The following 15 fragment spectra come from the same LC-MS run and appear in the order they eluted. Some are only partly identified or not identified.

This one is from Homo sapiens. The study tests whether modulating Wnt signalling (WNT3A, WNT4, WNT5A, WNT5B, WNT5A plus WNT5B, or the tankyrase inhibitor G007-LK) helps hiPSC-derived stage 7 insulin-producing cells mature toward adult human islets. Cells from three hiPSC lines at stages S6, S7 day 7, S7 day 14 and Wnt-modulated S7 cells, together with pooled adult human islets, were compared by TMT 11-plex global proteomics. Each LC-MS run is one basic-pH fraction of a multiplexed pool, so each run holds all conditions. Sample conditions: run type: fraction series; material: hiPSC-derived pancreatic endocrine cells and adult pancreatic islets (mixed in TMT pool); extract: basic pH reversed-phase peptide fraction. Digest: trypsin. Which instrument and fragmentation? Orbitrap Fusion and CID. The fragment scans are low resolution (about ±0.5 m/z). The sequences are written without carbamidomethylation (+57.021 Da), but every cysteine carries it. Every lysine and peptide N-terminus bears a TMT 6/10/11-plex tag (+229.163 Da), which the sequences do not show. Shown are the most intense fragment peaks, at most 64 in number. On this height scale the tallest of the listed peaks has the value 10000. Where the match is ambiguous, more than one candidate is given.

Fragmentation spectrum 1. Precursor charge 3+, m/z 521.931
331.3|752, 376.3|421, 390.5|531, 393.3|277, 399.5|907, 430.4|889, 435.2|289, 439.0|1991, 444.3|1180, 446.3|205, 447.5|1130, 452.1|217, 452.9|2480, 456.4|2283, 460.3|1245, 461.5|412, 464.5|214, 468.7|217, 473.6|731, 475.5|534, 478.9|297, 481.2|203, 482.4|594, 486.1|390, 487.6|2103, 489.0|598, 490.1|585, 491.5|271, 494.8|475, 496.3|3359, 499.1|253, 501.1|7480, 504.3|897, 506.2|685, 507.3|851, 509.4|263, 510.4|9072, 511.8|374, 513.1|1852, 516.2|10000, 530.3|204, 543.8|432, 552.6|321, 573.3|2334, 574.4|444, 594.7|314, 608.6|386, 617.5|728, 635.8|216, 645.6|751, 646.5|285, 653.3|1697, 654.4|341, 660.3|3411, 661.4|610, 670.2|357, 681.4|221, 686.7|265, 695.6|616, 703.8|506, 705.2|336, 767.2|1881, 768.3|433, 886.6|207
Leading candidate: YMENHSIEGVR
Reliability: high
Elemental formula: C64[13C]4H107N18[15N]O21S
Protein's organism: Homo sapiens
Order not fixed by the main ion series: M2-E3, G9-R11
Identified fragments:
331.3,y3
460.3,y4
573.3,y5
660.3,y6
399.5,y7++
456.4,y8++
393.3,b1
653.3,b3
767.2,b4
452.9,b5++
487.6,b6-H2O++ or b6-NH3++
496.3,a2 or b6++
516.2,prec-H2O+++
461.5,y4 isotope
574.4,y5 isotope
654.4,b3 isotope
661.4,y6 isotope
768.3,b4 isotope

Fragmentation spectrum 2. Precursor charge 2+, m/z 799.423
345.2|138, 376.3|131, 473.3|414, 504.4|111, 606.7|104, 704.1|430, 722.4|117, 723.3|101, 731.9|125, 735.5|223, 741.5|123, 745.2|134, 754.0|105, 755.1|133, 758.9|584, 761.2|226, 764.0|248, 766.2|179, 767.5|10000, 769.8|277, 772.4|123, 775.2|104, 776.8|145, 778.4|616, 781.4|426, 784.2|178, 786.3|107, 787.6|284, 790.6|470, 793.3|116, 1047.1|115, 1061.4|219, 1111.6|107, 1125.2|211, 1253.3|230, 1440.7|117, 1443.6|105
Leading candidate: QDM(ox)ANAFAQK
Reliability: fairly high
Elemental formula: C63[13C]8H114N16[15N]2O21S
Protein's organism: Homo sapiens
Order not fixed by the main ion series: Q1-D2, M3-A8
Identified fragments:
376.3,y1
504.4,y2
473.3,b2
787.6,b5-H2O
790.6,prec-H2O++

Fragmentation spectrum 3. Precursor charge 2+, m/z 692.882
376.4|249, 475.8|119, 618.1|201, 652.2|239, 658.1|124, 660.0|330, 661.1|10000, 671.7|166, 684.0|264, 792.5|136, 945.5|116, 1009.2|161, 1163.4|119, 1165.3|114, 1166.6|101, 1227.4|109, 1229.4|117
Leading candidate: SM(ox)ESVMVK
Reliability: medium
Next best: SMESVM(ox)VK, very low
Protein's organism: Homo sapiens
Identified fragments for the first candidate:
376.4,y1
652.2,a4
684.0,prec-H2O++

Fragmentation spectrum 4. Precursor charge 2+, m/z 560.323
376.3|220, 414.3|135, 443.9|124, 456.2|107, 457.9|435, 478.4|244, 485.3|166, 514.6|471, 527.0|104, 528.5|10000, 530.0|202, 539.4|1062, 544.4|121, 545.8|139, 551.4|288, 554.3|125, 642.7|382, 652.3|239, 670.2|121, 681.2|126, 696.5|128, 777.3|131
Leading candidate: ILGEVGM(ox)R
Reliability: fairly high
Elemental formula: C45[13C]4H87N12[15N]O14S
Protein's organism: Homo sapiens
Order not fixed by the main ion series: I1-E4, V5-R8
Identified fragments:
478.4,y4
551.4,prec-H2O++

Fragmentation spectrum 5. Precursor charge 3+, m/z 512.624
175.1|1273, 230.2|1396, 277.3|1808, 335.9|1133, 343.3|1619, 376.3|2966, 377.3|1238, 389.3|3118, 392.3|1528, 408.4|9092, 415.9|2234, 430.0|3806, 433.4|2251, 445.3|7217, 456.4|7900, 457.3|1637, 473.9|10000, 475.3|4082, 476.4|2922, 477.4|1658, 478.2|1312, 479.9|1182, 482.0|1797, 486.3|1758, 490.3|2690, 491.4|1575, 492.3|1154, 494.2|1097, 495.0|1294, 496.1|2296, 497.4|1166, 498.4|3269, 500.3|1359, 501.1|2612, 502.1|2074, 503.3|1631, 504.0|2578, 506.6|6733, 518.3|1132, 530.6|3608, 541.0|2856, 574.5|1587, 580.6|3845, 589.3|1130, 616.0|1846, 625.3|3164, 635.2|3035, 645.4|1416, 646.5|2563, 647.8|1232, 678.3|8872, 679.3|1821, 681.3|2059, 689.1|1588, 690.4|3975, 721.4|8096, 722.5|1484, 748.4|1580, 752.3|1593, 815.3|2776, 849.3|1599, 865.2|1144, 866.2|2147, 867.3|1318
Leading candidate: LLPPAHCETLR
Reliability: high
Elemental formula: C65[13C]4H115N18[15N]O18S
Protein's organism: Homo sapiens
Order not fixed by the main ion series: P3-A5
Identified fragments:
175.1,y1
389.3,y3
518.3,y4
678.3,y5
815.3,y6
408.4,y6++
541.0,y9++
343.3,b1
456.4,b2
721.4,b5
430.0,b6++
574.5,b8++
625.3,b9++
681.3,b10++
500.3,y4-H2O
616.0,b9-H2O++
506.6,prec-H2O+++
457.3,b2 isotope
679.3,y5 isotope
722.5,b5 isotope

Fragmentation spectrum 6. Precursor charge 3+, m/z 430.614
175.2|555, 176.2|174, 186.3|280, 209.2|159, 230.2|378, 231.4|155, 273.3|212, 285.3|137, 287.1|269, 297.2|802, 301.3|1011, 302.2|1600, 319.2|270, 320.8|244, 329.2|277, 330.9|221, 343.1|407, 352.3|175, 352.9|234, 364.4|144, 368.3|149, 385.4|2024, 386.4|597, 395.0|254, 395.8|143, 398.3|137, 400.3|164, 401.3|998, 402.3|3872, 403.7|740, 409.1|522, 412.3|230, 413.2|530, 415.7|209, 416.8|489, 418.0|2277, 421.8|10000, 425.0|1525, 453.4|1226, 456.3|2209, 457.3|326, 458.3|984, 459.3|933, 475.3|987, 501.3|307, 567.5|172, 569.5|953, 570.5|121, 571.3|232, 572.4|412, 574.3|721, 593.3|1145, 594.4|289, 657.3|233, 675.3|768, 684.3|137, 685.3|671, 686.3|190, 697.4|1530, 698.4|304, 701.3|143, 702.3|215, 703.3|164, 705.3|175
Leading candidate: LLLQHAPLR
Reliability: high
Elemental formula: C57[13C]4H105N16[15N]O13
Protein's organism: Homo sapiens
Order not fixed by the main ion series: L1-L3, H5-A6, P7-L8
Identified fragments:
175.2,y1
385.4,y3
593.3,y5
297.2,y5++
569.5,b3
697.4,b4
453.4,b6++
418.0,y7++ or b5++
456.3,y4 or b2
425.0,prec-H2O+++
386.4,y3 isotope
570.5,b3 isotope
594.4,y5 isotope
698.4,b4 isotope

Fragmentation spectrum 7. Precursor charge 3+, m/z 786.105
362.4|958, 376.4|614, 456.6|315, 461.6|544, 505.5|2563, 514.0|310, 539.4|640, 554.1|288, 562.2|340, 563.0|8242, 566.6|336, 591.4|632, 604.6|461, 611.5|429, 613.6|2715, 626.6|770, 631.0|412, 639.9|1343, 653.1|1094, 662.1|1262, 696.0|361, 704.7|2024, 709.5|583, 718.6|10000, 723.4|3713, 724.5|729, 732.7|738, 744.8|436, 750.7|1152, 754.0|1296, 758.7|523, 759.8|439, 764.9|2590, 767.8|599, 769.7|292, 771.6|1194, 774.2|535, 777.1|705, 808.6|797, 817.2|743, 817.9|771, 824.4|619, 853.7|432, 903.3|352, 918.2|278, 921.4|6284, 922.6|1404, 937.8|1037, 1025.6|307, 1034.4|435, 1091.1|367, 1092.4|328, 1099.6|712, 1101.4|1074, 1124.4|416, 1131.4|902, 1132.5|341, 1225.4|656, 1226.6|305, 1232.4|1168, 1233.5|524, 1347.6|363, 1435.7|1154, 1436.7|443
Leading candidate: GKYSDDTPLPTPSYK
Reliability: high
Elemental formula: C99[13C]12H173N20[15N]3O32
Protein's organism: Homo sapiens
Order not fixed by the main ion series: G1-D5, P12-S13
Identified fragments:
376.4,y1
539.4,y2
723.4,y4
362.4,y4++
824.4,y5
921.4,y6
1034.4,y7
1131.4,y8
1232.4,y9
1347.6,y10
505.5,b5++
563.0,b6++
613.6,b7++
662.1,b8++
1435.7,b9
718.6,b9++
903.3,y6-H2O
724.5,y4 isotope
1132.5,y8 isotope
1233.5,y9 isotope
1436.7,b9 isotope

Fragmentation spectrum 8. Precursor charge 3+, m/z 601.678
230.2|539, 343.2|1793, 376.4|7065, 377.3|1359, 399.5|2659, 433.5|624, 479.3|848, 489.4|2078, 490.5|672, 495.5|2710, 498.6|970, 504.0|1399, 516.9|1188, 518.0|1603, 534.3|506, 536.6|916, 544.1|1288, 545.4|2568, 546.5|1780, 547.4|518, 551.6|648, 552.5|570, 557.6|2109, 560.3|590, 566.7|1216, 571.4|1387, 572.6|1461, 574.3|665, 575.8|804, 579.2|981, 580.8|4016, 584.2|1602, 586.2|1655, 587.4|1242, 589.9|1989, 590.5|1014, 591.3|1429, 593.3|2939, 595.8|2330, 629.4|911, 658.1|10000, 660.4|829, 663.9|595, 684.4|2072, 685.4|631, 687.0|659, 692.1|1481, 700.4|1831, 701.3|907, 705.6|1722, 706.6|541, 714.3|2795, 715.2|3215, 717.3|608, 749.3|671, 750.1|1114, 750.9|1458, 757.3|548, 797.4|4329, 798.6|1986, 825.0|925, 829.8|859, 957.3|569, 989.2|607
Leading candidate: NVQLICEGNGLK
Reliability: high
Elemental formula: C72[13C]8H137N19[15N]2O23S
Protein's organism: Homo sapiens
Order not fixed by the main ion series: N1-Q3
Identified fragments:
376.4,y1
489.4,y2
660.4,y4
717.3,y5
504.0,y7++
560.3,y8++
571.4,b3
684.4,b4
797.4,b5
479.3,b6++
544.1,b7++
572.6,b8++
629.4,b9++
658.1,b10++
714.3,b11++
700.4,y5-NH3
705.6,b11-H2O++
595.8,prec-H2O+++
377.3,y1 isotope
490.5,y2 isotope
685.4,b4 isotope
701.3,y5-NH3 isotope
798.6,b5 isotope

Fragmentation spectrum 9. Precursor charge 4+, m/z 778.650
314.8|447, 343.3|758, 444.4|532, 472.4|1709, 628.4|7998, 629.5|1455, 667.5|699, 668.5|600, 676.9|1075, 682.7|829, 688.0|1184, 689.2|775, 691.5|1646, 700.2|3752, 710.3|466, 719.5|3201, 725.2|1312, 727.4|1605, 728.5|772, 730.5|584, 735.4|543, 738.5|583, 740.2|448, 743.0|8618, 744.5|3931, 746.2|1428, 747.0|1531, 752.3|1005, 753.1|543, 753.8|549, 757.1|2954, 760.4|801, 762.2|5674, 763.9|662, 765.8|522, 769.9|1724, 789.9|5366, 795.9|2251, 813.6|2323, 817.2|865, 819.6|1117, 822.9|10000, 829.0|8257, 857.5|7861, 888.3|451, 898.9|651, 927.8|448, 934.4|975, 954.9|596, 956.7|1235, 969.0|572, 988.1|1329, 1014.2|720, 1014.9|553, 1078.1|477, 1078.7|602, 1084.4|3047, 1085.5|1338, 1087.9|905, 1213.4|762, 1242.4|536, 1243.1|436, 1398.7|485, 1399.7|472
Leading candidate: DVTLQGEHQHLPEPGCQQTVPLSVGR
Reliability: high
Elemental formula: C130[13C]4H216N39[15N]O43S
Protein's organism: Homo sapiens
Order not fixed by the main ion series: D1-V2, T3-G6, E7-H10, P12-E13, P14-G15, P21-R26
Identified fragments:
628.4,y6
314.8,y6++
727.4,y7
956.7,y9
1084.4,y10
1398.7,y13
700.2,y13++
757.1,y20+++
444.4,b2
688.0,b10++
744.5,b11++
857.5,b13++
934.4,b15++
676.9,b16+++
1078.7,b17++
719.5,b17+++
762.2,b18+++
795.9,b19+++
829.0,b20+++
629.5,y6 isotope
728.5,y7 isotope
1085.5,y10 isotope
1399.7,y13 isotope

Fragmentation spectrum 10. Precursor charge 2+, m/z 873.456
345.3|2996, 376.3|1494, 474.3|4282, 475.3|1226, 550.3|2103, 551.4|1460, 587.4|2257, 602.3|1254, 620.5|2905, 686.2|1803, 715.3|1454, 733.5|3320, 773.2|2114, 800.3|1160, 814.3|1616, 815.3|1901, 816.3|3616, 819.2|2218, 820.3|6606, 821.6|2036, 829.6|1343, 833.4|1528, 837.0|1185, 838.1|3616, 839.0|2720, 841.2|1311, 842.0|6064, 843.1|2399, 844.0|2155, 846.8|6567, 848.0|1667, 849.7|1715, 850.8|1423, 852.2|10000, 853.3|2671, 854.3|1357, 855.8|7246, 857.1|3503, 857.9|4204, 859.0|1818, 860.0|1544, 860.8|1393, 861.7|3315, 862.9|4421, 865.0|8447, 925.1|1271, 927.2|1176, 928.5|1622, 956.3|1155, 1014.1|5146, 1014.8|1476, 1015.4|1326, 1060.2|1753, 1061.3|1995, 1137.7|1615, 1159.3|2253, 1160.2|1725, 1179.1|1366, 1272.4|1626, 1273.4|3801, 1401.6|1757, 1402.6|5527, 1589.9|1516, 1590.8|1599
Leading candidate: EDLVQICGAADGIR
Reliability: fairly high
Elemental formula: C70[13C]4H125N20[15N]O25S
Protein's organism: Homo sapiens
Order not fixed by the main ion series: E1-D2, V4-G8, A9-D11, G12-R14
Identified fragments:
345.3,y3
602.3,y6
474.3,b2
587.4,b3
475.3,b2 isotope

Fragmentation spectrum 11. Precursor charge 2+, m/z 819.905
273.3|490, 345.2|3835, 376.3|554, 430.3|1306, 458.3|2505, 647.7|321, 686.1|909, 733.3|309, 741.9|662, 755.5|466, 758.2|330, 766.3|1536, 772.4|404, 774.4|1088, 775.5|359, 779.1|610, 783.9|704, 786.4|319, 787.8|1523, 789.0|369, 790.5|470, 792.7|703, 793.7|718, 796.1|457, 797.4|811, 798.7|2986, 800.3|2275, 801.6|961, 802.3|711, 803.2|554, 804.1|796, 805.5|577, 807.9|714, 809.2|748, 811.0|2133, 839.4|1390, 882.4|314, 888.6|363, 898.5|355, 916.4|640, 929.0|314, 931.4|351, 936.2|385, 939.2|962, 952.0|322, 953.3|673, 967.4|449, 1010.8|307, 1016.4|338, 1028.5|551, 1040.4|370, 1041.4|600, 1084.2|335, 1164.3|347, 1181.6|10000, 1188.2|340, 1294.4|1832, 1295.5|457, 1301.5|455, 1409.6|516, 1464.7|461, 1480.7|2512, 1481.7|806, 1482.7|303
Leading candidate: DIPMNPMCIYR
Reliability: high
Elemental formula: C68[13C]4H116N17[15N]O19S3
Protein's organism: Homo sapiens
Order not fixed by the main ion series: P3-M4, P6-M7, C8-I9
Identified fragments:
839.4,y6
953.3,y7
1181.6,y9
1294.4,y10
345.2,b1
458.3,b2
686.1,b4
800.3,b5
1028.5,b7
1301.5,b9
1464.7,b10
430.3,a2
772.4,a5
811.0,prec-H2O++
1295.5,y10 isotope

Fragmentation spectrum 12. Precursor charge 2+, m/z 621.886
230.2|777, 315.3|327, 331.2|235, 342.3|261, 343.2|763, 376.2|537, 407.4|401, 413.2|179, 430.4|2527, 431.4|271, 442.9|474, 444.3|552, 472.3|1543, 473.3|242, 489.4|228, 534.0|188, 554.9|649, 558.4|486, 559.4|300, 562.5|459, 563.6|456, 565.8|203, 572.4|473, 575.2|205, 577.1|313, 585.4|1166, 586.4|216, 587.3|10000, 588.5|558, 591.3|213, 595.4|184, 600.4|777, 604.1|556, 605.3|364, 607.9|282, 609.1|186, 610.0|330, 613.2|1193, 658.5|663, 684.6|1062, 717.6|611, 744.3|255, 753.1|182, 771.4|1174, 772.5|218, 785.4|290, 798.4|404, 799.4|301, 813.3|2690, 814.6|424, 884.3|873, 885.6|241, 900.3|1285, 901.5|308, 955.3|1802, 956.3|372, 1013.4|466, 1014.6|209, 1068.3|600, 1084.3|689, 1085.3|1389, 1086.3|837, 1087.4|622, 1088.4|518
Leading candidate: LEIVEAAIR
Reliability: high
Elemental formula: C53[13C]4H100N13[15N]O16
Protein's organism: Homo sapiens
Order not fixed by the main ion series: I8-R9
Identified fragments:
430.4,y4
658.5,y6
771.4,y7
900.3,y8
343.2,b1
472.3,b2
585.4,b3
684.6,b4
813.3,b5
884.3,b6
955.3,b7
413.2,y4-NH3
315.3,a1
444.3,a2
431.4,y4 isotope
473.3,b2 isotope
586.4,b3 isotope
772.5,y7 isotope
901.5,y8 isotope
956.3,b7 isotope

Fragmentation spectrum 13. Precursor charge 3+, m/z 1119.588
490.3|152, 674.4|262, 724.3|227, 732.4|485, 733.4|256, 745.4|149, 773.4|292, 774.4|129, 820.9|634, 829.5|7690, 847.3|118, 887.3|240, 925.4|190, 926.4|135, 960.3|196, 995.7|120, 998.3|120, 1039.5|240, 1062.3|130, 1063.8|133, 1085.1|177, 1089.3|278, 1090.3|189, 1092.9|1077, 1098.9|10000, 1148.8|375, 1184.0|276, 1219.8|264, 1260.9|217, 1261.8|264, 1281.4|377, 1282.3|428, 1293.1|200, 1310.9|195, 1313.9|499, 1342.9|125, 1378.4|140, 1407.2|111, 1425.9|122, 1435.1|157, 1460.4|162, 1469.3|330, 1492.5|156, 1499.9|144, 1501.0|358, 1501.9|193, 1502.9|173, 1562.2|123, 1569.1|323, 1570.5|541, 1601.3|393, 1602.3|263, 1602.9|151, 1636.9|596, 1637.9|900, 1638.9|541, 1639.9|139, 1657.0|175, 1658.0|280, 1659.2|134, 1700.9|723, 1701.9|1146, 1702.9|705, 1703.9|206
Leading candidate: QSTQVM(ox)AASMSAFDPLKNQDEINK
Reliability: medium
Next best: QSTQVMAASM(ox)SAFDPLKNQDEINK, very low
Protein's organism: Homo sapiens
Identified fragments for the first candidate:
732.4,y4
1184.0,y17++
674.4,b4
773.4,b5
1700.9,b14
733.4,y4 isotope
774.4,b5 isotope

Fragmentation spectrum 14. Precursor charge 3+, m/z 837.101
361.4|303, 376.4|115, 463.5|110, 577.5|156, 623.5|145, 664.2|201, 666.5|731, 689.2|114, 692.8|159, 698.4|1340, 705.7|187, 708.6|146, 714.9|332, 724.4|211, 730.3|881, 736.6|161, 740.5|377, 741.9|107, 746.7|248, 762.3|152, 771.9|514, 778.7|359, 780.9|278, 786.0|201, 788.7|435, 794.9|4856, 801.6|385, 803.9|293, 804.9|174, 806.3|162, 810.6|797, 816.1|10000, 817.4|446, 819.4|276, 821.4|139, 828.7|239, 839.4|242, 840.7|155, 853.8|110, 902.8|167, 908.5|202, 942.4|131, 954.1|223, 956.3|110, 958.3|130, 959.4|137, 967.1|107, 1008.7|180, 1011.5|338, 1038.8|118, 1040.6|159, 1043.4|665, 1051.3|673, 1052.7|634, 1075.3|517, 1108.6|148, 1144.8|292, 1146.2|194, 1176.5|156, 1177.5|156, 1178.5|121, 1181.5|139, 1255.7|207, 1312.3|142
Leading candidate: SIFYVPDM(ox)KPSM(ox)FDVSR
Reliability: fairly high
Elemental formula: C108[13C]8H179N23[15N]2O32S2
Protein's organism: Homo sapiens
Order not fixed by the main ion series: S1-Y4, V5-D7, M8-D14, V15-R17
Identified fragments:
361.4,y3
730.3,y10++
740.5,b4
1075.3,b14++
908.5,a6

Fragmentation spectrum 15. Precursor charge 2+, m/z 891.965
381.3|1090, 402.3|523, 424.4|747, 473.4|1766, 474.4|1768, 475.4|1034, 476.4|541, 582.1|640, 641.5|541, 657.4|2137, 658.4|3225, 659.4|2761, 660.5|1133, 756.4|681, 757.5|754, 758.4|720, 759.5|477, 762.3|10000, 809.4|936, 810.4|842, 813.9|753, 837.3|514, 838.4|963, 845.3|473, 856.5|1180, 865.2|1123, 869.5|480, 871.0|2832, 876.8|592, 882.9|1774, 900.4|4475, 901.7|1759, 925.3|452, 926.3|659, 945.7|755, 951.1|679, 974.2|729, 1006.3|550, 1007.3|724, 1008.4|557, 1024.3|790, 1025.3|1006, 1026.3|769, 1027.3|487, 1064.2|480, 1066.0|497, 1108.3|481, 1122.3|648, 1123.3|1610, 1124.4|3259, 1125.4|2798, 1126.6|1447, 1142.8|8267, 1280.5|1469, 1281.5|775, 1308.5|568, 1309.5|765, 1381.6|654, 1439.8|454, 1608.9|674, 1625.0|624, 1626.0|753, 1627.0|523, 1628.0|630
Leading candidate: GDLCYLLTSQIDR
Reliability: fairly high
Elemental formula: C74[13C]4H128N19[15N]O25S
Protein's organism: Homo sapiens
Order not fixed by the main ion series: G1-D2, L3-Y5, L6-D12
Identified fragments:
945.7,y8
473.4,y8++
1381.6,y11
402.3,b2
838.4,b5
1608.9,b12
657.4,b4-H2O
882.9,prec-H2O++